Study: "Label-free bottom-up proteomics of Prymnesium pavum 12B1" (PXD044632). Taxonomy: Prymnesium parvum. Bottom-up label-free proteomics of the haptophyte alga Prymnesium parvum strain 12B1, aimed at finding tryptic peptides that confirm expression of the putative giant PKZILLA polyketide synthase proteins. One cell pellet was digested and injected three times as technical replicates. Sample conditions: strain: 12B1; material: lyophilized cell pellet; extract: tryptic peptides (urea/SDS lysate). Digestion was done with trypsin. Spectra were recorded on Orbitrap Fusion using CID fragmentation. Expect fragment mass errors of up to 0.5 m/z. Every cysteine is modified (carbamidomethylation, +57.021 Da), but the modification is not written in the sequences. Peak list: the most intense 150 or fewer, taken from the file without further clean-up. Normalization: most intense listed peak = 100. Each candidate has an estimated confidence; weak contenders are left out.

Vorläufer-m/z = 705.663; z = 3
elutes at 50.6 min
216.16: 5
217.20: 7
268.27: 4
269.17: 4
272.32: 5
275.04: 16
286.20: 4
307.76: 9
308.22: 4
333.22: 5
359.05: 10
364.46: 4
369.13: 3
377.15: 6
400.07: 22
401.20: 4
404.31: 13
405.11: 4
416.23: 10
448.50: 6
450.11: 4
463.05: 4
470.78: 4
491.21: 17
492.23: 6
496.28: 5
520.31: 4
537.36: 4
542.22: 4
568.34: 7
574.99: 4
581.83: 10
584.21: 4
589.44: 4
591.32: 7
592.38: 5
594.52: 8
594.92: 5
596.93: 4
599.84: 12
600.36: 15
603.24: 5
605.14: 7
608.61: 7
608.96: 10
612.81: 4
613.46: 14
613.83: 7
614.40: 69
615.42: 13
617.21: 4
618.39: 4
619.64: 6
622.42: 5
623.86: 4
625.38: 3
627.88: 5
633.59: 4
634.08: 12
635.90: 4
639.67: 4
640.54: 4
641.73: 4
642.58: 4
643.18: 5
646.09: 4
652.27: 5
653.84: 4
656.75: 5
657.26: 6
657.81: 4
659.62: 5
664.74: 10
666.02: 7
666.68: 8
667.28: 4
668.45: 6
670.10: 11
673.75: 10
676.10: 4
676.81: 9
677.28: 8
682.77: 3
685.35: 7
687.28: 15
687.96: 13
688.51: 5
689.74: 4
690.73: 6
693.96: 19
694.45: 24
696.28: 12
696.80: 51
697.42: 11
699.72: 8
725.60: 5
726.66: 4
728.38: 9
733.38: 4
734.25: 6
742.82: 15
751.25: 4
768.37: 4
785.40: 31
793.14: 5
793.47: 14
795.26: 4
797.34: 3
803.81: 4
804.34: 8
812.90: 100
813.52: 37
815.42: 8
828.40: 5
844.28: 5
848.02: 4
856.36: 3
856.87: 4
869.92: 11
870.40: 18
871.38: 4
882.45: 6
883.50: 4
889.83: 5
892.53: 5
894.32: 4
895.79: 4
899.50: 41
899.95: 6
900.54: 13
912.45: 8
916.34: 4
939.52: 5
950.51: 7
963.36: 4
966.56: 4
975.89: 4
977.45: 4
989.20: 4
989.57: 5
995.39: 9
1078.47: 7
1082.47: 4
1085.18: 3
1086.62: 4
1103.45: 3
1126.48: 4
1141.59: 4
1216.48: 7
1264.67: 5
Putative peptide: DTCNPSADKNINGNPLTQR
Assignment confidence: 0.99
Other possibilities: none close
PTMs: only the fixed ones
Monoisotopic mass: 2113.9811 Da
Matched intensity: 32%
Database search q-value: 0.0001
Protein match: LOV domain-containing protein (AB1Y20_009768, A0AB34K2J2)
Residues: 610-628
Species: Prymnesium parvum
Measured neutral mass: 2113.967 Da
Order taken from the database: D1-T2, P5-N10, P15-L16, T17-R19
Ions assigned: 217.20 b2, 307.76 y5 2+, 359.05 b3-H2O, 377.15 b3, 404.31 y3, 491.21 b4, 492.23 b4 13C, 599.84 b11-H2O 2+, 608.96 b11 2+, 614.40 y5, 615.42 y5 13C, 694.45 b13 2+, 728.38 y6, 785.40 y7, 812.90 y15 2+, 870.40 y16 2+, 899.50 y8, 1103.45 b10, 1216.48 b11